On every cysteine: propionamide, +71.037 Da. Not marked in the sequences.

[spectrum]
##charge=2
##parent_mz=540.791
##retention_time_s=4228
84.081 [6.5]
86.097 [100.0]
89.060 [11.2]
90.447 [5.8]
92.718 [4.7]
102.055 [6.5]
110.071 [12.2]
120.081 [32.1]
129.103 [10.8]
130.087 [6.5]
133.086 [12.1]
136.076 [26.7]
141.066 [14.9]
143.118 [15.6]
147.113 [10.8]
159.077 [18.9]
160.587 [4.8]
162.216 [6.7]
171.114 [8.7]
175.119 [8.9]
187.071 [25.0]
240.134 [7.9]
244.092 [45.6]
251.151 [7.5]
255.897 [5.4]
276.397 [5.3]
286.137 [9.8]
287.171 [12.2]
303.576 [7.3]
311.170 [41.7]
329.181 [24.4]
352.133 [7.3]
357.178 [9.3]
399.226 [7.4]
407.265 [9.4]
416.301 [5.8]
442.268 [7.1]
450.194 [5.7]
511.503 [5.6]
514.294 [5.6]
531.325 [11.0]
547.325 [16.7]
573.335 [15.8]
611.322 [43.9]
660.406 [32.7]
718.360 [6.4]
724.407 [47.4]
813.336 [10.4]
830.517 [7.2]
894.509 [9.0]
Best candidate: ADGLLGM[+15.9949]FLK - 99%
PTMs: oxidation on M7 | Elemental formula: C49H81N11O14S | Intensity explained: 65% | Bond coverage: 6 of 9 | Source protein: ER membrane protein complex subunit 1 (EMC1, A0A3Q1LW48) | Position in protein: 518-527 | Taxon: Bos taurus | Measured neutral mass: 1079.567 Da
Explained peaks:
147.113,y1+
407.265,y3+
611.322,y5+
724.407,y6+
894.509,y8+
187.071,b2+
244.092,b3+
357.178,b4+
129.103,y1-H2O+
130.087,y1-NH3+
547.325,y5-CH4SO+
660.406,y6-CH4SO+
830.517,y8-CH4SO+
159.077,a2+
329.181,a4+
143.118,GL-CO internal
171.114,GL internal
286.137,DGL internal
352.133,GM[+15.9949]F internal
399.226,DGLL internal
84.081,immonium K-NH3
86.097,immonium L/I
120.081,immonium F

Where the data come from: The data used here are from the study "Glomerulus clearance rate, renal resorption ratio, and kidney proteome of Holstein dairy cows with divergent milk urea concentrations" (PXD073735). The sample was taken from Bos taurus. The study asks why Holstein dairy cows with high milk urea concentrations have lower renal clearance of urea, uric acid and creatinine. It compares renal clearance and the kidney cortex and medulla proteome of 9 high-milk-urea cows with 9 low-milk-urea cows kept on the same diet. Recorded for this sample: strain: German Holstein; material: kidney cortex and medulla; medium: total mixed ration, 15% crude protein. Cleaved with trypsin. Instrument = Q Exactive HF.